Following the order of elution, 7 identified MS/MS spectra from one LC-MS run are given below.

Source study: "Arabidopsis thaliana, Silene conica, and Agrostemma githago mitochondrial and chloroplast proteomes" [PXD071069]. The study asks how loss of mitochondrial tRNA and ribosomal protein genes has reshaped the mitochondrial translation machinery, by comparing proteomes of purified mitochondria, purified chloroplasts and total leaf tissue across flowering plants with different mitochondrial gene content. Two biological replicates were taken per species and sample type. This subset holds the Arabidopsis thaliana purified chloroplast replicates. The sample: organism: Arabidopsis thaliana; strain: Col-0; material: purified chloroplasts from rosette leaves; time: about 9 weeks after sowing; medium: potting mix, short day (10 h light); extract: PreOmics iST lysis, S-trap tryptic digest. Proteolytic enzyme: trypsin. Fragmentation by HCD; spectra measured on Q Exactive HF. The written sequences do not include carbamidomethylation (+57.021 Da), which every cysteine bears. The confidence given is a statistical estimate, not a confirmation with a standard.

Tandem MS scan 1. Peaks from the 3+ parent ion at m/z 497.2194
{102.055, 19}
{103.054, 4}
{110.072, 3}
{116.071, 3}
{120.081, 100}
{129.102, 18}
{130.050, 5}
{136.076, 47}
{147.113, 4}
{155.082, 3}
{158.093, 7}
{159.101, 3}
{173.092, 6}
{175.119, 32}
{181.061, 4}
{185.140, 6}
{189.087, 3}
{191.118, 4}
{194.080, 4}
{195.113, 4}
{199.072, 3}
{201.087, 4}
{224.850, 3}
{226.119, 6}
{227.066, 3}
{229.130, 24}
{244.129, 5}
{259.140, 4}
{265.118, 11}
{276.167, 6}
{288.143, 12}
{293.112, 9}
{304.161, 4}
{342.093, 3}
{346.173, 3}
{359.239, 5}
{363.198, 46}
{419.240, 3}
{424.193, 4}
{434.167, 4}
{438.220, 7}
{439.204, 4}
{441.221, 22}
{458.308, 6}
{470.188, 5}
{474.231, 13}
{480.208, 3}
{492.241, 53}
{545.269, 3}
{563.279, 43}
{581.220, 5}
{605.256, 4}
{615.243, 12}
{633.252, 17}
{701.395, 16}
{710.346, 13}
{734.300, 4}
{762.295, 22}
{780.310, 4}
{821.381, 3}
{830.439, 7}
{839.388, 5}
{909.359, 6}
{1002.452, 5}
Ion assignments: y(1) (175.12) | y(2) (276.17) | y(3) (363.20) | y(4) (492.24) | y(5) (563.28) | y(6) (710.35) | y(7) (839.39) | y(8) (1002.45) | b(6) (780.31) | y(1)-NH3 (158.09) | y(2)-NH3 (259.14) | y(3)-NH3 (346.17) | y(4)-H2O (474.23) | y(5)-H2O (545.27) | y(7)-H2O (821.38) | b(2)-H2O (227.07) | b(3)-H2O (342.09) | b(4)-H2O (470.19) | b(5)-H2O (633.25) | b(6)-H2O (762.30) | b(7)-H2O (909.36) | a(1) (102.06) | internal-AE-CO (173.09) | internal-ST (189.09) | internal-AE (201.09) | internal-DK (244.13) | internal-YE-CO (265.12) | internal-YE (293.11) | imm. F (120.08) | imm. Y (136.08)
Rank 1: EDDKYEFAESTR, very strong, 99%

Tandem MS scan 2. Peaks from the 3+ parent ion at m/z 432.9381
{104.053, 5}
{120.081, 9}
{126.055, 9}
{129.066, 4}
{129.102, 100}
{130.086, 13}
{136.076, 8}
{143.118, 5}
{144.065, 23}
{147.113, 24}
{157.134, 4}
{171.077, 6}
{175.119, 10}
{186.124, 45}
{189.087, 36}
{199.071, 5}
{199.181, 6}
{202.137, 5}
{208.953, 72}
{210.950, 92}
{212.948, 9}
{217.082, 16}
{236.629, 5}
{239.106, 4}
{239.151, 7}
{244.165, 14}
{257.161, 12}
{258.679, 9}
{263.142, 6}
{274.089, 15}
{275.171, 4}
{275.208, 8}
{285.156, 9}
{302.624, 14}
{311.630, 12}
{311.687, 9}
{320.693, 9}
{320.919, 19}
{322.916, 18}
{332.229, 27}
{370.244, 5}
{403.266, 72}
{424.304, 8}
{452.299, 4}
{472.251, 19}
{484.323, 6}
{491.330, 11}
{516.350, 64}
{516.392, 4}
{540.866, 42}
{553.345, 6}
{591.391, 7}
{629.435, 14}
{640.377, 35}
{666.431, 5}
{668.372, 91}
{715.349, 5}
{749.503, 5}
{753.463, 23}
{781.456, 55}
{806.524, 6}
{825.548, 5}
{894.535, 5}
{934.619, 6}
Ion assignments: y(1) (147.11) | y(2) (275.21) | y(3) (332.23) | y(4) (403.27) | y(4) 2+ (202.14) | y(5) (516.35) | y(5) 2+ (258.68) | y(6) (629.44) | y(8) (825.55) | y(9) 2+ (491.33) | y(10) 2+ (540.87) | y(11) 2+ (591.39) | b(2) (217.08) | b(4) (472.25) | b(4) 2+ (236.63) | b(5) 2+ (285.16) | b(6) (668.37) | b(7) (781.46) | b(8) (894.54) | y(1)-H2O (129.10) | y(1)-NH3 (130.09) | b(2)-H2O (199.07) | a(2) (189.09) | a(6) (640.38) | a(7) (753.46) | internal-AG (129.07) | internal-GK (186.12) | internal-AGK (257.16) | internal-LAGK (370.24) | internal-VRPV (452.30)
Rank 1: DTVRPVILAGKK, very strong, 99%

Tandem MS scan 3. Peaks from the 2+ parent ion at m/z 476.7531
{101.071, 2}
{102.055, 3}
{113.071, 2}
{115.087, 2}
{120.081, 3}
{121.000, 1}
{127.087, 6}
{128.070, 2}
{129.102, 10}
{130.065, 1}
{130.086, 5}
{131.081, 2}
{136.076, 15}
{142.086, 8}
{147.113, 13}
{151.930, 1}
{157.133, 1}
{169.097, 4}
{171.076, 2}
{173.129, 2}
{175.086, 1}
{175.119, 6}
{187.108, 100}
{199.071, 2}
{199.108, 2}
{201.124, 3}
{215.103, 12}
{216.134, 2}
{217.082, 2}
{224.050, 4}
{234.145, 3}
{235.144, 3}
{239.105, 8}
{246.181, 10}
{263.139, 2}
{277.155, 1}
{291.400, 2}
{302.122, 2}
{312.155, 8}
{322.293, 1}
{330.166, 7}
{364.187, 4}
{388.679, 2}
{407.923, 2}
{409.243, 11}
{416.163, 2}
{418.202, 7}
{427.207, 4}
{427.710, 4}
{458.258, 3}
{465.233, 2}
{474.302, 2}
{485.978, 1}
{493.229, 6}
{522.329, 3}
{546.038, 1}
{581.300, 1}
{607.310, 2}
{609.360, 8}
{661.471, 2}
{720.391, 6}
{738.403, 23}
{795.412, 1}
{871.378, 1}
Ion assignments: y(1) (147.11) | y(2) (246.18) | y(3) (409.24) | y(4) (522.33) | y(5) (609.36) | y(6) (738.40) | b(2) (215.10) | y(1)-H2O (129.10) | y(1)-NH3 (130.09) | y(6)-H2O (720.39) | a(2) (187.11) | internal-SI-CO (173.13) | internal-ES-H2O (199.07) | internal-SI (201.12) | internal-ES (217.08) | internal-YV-CO (235.14) | internal-YV (263.14) | internal-IY (277.16) | internal-ESI-H2O (312.16) | internal-ESI (330.17) | internal-SIY (364.19) | internal-ESIY (493.23) | imm. E (102.06) | imm. Y (136.08)
Rank 1: DVESIYVK, very strong, 99%

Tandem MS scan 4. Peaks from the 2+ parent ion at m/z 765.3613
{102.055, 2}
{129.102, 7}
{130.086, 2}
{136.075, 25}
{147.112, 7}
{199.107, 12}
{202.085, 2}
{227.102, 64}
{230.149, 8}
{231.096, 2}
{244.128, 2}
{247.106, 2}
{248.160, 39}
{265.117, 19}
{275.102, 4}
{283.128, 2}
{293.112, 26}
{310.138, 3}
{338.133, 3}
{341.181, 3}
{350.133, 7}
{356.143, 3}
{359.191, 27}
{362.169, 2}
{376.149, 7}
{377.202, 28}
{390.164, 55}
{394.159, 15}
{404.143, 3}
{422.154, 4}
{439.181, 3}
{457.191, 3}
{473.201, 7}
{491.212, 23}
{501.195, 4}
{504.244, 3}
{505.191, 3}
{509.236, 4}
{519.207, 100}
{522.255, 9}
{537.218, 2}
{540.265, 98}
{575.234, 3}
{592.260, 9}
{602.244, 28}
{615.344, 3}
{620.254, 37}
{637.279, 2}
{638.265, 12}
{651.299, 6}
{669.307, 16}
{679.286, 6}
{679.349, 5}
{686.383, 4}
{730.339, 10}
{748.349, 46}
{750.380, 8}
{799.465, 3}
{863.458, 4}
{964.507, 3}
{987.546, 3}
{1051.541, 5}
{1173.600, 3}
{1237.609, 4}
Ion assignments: y(1) (147.11) | y(4) (509.24) | y(6) (679.35) | y(7) (750.38) | y(8) (863.46) | y(9) (964.51) | y(10) (1051.54) | y(12) (1237.61) | b(2) (293.11) | b(3) (350.13) | y(1)-H2O (129.10) | y(1)-NH3 (130.09) | y(6)-CH4SO (615.34) | y(7)-CH4SO (686.38) | y(8)-CH4SO (799.47) | y(10)-CH4SO (987.55) | y(12)-CH4SO (1173.60) | b(2)-H2O (275.10) | a(2) (265.12) | imm. E (102.06) | imm. Y (136.08)
Rank 1: YEGESTLAGLM(ox)QSK, strong, 90%

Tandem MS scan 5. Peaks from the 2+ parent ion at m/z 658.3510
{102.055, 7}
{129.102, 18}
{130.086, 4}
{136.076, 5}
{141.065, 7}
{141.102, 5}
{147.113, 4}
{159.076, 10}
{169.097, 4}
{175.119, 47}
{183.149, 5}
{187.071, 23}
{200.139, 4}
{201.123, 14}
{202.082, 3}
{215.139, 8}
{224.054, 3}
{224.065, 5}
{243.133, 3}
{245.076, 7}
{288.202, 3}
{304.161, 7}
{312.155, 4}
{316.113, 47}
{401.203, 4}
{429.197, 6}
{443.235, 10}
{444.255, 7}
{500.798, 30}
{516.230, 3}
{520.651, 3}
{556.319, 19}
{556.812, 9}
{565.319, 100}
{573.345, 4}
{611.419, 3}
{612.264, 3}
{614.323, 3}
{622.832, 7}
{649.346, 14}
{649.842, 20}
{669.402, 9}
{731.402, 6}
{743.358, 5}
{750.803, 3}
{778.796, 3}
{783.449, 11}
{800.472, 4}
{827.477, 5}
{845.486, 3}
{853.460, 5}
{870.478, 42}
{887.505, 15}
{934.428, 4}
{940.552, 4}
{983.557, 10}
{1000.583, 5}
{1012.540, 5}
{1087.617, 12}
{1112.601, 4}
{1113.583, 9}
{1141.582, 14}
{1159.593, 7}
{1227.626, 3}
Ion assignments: y(1) (175.12) | y(2) (304.16) | y(4) (573.35) | y(6) (800.47) | y(7) (887.51) | y(7) 2+ (444.26) | y(8) (1000.58) | y(8) 2+ (500.80) | y(9) 2+ (565.32) | y(10) 2+ (622.83) | b(2) (187.07) | b(3) (316.11) | b(4) (429.20) | b(5) (516.23) | b(7) (743.36) | b(9) (1012.54) | b(10) (1141.58) | y(3)-NH3 (443.24) | y(4)-NH3 (556.32) | y(5)-NH3 (669.40) | y(6)-NH3 (783.45) | y(7)-NH3 (870.48) | y(8)-NH3 (983.56) | y(9)-NH3 (1112.60) | y(10)-NH3 (1227.63) | y(10)-NH3 2+ (614.32) | b(6)-H2O (612.26) | a(2) (159.08) | a(4) (401.20) | a(10) (1113.58) | precursor-H2O 2+ (649.35) | precursor-NH3 2+ (649.84) | internal-IS (201.12) | internal-SN (202.08) | internal-EI-CO (215.14) | internal-EI (243.13) | internal-DE (245.08) | imm. E (102.06)
Rank 1: ADEISNIIRER, very strong, 99%

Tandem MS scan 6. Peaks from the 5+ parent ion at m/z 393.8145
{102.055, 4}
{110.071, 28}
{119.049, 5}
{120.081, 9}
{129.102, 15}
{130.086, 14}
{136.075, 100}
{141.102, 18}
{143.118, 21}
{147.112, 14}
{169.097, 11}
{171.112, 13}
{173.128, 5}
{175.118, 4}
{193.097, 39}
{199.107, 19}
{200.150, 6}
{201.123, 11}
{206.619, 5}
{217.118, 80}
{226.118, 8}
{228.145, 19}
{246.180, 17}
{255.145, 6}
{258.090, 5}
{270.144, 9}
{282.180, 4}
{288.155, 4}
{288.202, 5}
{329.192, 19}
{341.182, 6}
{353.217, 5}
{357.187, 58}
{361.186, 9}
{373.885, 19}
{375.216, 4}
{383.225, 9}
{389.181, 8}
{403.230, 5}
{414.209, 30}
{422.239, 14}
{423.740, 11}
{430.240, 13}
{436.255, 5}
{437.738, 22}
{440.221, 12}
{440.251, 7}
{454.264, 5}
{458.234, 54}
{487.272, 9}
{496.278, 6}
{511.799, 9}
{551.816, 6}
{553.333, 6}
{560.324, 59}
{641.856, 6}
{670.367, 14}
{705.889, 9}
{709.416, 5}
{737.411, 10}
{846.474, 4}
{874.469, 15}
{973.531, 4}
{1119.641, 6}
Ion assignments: y(1) (147.11) | y(2) (246.18) | y(8) 2+ (511.80) | y(9) (1119.64) | y(9) 2+ (560.32) | y(9) 3+ (373.89) | y(10) 2+ (641.86) | y(11) 2+ (670.37) | y(12) 2+ (705.89) | b(2) (228.15) | b(3) (357.19) | b(4) (458.23) | y(1)-H2O (129.10) | y(1)-NH3 (130.09) | y(9)-NH3 2+ (551.82) | b(4)-H2O (440.22) | a(2) (200.15) | a(3) (329.19) | a(4) (430.24) | internal-PA-CO (141.10) | internal-PA (169.10) | internal-TP-CO (171.11) | internal-TP (199.11) | internal-PAG (226.12) | internal-PC (258.09) | internal-TPA (270.14) | internal-PAGY (389.18) | internal-PCIRPI (737.41) | imm. E (102.06) | imm. H (110.07) | imm. Y (136.08)
Rank 1: RAETPAGYPCIRPIHVK, very strong, 99%

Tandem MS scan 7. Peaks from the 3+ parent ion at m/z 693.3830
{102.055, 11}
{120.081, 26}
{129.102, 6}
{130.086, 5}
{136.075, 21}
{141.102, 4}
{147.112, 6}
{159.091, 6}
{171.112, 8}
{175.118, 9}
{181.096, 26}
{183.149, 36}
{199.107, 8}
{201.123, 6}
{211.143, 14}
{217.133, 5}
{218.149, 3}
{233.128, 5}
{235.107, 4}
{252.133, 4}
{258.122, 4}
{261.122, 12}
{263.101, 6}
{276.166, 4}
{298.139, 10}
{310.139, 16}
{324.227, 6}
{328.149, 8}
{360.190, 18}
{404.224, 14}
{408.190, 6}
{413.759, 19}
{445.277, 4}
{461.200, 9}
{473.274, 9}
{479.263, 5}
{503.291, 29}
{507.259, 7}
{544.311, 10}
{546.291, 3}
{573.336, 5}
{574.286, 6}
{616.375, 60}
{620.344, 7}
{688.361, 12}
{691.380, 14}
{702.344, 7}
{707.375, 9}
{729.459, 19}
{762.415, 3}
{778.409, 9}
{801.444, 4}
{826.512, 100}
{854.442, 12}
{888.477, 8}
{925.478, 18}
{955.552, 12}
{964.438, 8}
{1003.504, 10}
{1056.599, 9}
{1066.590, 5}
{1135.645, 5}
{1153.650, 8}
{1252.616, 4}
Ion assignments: y(1) (175.12) | y(2) (276.17) | y(3) (404.22) | y(4) (503.29) | y(5) (616.38) | y(6) (729.46) | y(7) (826.51) | y(7) 2+ (413.76) | y(8) (955.55) | y(9) (1056.60) | y(10) (1153.65) | b(3) (408.19) | b(4) (507.26) | b(5) (620.34) | b(6) (691.38) | b(7) (854.44) | b(8) (925.48) | b(11) (1252.62) | y(10)-H2O (1135.65) | a(2) (217.13) | a(4) (479.26) | internal-PT-CO (171.11) | internal-PT-H2O (181.10) | internal-PI-CO (183.15) | internal-PT (199.11) | internal-PI (211.14) | internal-PY-CO (233.13) | internal-AY (235.11) | internal-PY (261.12) | internal-PTE-H2O (310.14) | internal-PIL (324.23) | internal-PTE (328.15) | internal-PYV (360.19) | internal-PYVL (473.27) | internal-PYVLA (544.31) | internal-PYVLAY (707.38) | imm. E (102.06) | imm. F (120.08) | imm. Y (136.08)
Rank 1: FPYVLAYAPTEPILVQTR, very strong, 99%